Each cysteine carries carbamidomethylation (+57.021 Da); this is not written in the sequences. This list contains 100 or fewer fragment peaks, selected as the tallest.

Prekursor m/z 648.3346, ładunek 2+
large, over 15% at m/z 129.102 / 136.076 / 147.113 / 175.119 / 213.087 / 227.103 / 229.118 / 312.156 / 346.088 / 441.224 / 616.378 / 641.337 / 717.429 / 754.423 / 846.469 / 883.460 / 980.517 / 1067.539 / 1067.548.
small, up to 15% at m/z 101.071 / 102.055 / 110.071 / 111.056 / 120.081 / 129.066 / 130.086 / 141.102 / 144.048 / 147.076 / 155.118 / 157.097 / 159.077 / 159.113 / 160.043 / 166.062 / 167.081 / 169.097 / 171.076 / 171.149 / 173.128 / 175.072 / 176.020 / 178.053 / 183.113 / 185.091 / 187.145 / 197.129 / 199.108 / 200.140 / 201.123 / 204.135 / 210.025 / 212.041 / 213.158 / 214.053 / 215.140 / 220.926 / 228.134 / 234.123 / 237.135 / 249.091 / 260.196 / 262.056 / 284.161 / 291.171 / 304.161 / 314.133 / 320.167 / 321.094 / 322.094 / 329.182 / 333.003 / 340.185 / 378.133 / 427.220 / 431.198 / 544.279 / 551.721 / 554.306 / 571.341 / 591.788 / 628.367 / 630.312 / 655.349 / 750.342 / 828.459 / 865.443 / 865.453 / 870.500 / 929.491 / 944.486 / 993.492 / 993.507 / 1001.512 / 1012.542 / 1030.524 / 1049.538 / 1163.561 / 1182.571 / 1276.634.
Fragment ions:
ion	m/z
y1 +R	175.119
y2 +E	304.161
y3 +H	441.224
y4 +L	554.306
y5 +S	641.337
y6 +L	754.423
y7 +E	883.460
y8 +P	980.517
y9 +S	1067.548
y10 +D	1182.571
y10^2	591.788
b2 +LD	229.118
y7-H2O	865.453
y9-H2O	1049.538
a2	201.123
internal SPE	314.133
internal PEL	340.185
internal SPEL	427.220
E immonium	102.055
H immonium	110.071
Peptide call: LDSPELSLHER (near certain)
Modified residues: none
Elemental formula: C55H90N16O20
Theoretical neutral mass: 1294.6517 Da
Mass error: +2.3 ppm
Matched intensity: 39%
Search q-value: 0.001
Residues whose order the peaks leave open: none

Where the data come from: The protein sample was treated with trypsin for digestion. These are deconvoluted peaks, so an ion of higher charge, the precursor included, can appear at its 1+ m/z.